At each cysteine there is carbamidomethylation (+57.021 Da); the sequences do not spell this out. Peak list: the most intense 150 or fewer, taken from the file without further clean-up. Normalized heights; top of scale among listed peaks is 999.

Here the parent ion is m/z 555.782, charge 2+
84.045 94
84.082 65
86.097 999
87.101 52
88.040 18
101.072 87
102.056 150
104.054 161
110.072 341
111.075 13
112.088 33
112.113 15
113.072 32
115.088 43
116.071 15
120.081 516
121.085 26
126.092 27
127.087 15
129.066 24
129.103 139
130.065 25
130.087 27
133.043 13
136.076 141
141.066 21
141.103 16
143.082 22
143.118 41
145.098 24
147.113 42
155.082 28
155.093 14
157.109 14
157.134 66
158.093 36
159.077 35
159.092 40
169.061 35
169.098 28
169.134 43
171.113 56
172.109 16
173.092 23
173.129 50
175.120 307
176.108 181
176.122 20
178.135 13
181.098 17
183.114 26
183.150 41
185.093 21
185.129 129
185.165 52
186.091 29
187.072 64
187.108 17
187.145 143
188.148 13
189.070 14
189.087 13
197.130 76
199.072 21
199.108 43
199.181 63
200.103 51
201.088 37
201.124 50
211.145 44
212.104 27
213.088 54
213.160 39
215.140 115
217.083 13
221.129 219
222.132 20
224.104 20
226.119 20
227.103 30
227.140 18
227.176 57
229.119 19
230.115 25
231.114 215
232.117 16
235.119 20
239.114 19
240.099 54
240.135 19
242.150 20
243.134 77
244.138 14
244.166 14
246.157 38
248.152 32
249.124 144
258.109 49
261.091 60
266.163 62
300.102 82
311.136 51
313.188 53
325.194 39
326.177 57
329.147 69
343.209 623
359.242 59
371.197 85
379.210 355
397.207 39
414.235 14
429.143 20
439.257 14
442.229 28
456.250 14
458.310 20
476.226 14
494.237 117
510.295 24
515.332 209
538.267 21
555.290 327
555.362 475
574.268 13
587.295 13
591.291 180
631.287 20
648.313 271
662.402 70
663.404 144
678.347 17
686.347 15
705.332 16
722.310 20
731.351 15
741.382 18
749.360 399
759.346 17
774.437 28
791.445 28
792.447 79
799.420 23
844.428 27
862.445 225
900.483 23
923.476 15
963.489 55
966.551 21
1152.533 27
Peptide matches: {"FTLTGPN(deam)GFR": "99%"}
PTMs: deamidation on N7 | Elemental formula: C51H75N13O15 | From protein: phospholipase C (plcN2, A0ABY3YY99) | Position in protein: 594-603 | Protein's organism: Streptomyces rimosus | Measured neutral mass: 1109.549 Da
Fragment ions: 86.097: imm L/I | 87.101: imm L/I isotope | 112.088: imm R-NH3 | 120.081: imm F | 121.085: imm F isotope | 127.087: int(GP-CO) | 141.066: int(TG-H2O) | 155.082: int(GP) | 157.109: y1-H2O | 158.093: y1-NH3 | 159.077: int(TG) | 175.120: y1 | 176.122: y1 isotope | 185.093: int(PN(deam)-CO) | 187.145: int(TL-CO) | 188.148: int(TL-CO) isotope | 197.130: int(TL-H2O) | 213.088: int(PN(deam)) | 215.140: int(TL) | 221.129: a2 | 222.132: a2 isotope | 231.114: b2-H2O | 232.117: b2-H2O isotope | 249.124: b2 | 379.210: y3 | 476.226: y4-H2O | 494.237: y4 | 574.268: y5-NH3 | 591.291: y5 | 631.287: y6-NH3 | 648.313: y6 | 731.351: y7-H2O | 749.360: y7 | 844.428: y8-H2O | 862.445: y8 | 963.489: y9

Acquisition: The sample derives from Streptomyces rimosus subsp. rimosus. Conditions of this sample: material: cells. Peptides were generated by digestion with trypsin. Instrument | Q Exactive HF. Fragments with a clear isotope pattern were recalculated as singly charged ions.